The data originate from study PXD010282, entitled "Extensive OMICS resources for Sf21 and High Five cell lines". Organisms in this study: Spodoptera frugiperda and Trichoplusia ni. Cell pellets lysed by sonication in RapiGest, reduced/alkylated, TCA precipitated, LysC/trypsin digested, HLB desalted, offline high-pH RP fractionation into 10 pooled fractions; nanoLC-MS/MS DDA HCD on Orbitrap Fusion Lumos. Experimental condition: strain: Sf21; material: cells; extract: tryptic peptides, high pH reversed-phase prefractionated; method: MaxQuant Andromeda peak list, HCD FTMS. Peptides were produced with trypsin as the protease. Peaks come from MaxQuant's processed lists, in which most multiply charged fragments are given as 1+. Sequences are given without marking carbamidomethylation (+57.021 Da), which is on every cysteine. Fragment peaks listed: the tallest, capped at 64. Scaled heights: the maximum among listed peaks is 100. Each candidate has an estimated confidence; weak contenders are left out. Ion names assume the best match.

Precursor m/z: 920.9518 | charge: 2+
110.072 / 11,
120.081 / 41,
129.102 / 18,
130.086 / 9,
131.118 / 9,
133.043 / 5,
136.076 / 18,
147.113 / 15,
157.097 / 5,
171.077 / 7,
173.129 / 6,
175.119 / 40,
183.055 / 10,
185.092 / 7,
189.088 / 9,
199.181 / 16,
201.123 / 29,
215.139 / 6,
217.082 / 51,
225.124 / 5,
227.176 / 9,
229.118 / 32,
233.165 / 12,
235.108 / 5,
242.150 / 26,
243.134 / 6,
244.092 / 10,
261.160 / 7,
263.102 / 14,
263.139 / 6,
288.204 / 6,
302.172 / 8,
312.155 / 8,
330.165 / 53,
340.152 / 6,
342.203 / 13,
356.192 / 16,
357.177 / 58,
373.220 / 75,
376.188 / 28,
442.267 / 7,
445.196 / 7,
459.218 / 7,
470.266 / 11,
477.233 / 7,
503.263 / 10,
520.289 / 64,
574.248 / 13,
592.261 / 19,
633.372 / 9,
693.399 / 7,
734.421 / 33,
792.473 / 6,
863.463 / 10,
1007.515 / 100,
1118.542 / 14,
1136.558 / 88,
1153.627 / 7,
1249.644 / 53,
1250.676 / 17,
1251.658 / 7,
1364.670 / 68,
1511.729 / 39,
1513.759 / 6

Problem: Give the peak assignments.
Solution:
175.119	y(1)+
373.220	y(3)+
520.289	y(4)+
633.372	y(5)+
734.421	y(6)+
863.463	y(7)+
1007.515	y(9)+
1136.558	y(10)+
1249.644	y(11)+
1364.670	y(12)+
1511.729	y(13)+
217.082	b(2)+
330.165	b(3)+
477.233	b(4)+
592.261	b(5)+
356.192	y(3)-NH3+
503.263	y(4)-NH3+
1118.542	y(10)-H2O+
312.155	b(3)-H2O+
574.248	b(5)-H2O+
189.088	a(2)+
302.172	a(3)+
201.123	internal DI-CO
215.139	internal TI
225.124	internal LE-H2O
229.118	internal DI
233.165	internal IF-CO
235.108	internal FD-CO
243.134	internal LE
261.160	internal IF
263.102	internal FD
376.188	internal DIF
445.196	internal DLES
120.081	immonium F

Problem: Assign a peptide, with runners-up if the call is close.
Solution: TDIFDLESGETIFPTR
Match confidence: 0.99
Competing matches: nothing close